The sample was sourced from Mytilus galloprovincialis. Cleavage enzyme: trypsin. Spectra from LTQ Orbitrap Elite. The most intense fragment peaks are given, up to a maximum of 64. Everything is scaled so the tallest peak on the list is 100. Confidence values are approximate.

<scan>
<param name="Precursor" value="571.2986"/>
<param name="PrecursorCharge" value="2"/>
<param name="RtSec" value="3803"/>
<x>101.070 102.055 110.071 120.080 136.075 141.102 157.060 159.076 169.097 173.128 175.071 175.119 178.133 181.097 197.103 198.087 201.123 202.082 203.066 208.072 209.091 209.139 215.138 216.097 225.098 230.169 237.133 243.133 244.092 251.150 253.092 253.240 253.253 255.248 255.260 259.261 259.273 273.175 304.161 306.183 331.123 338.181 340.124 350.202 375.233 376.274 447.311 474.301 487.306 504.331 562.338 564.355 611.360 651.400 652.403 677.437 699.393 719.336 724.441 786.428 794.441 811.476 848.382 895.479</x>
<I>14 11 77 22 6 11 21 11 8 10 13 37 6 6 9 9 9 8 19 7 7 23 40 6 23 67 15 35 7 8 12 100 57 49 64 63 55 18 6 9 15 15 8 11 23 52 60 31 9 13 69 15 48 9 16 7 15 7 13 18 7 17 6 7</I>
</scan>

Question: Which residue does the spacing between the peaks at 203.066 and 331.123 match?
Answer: The gap amounts to 128.057; the matching residue is glutamine (Q) at residue mass 128.059.

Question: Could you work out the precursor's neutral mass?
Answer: First m/z − 1.00728, then × 2: 1140.583 Da.

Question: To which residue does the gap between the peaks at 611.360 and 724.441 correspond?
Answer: Between the peaks lies a gap of 113.081, matching leucine or isoleucine (L/I), for which the residue mass is 113.084.

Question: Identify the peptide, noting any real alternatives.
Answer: {"SDQSIHVSLR": "99%"}

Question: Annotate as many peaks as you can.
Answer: Q immonium = 101.070; H immonium = 110.071; a2+ = 175.071; y1+ = 175.119; b2+ = 203.066; y5++ = 306.183; b3+ = 331.123; int(SIH) = 338.181; y3+ = 375.233; y4+ = 474.301; y5+ = 611.360; y6+ = 724.441; y7+ = 811.476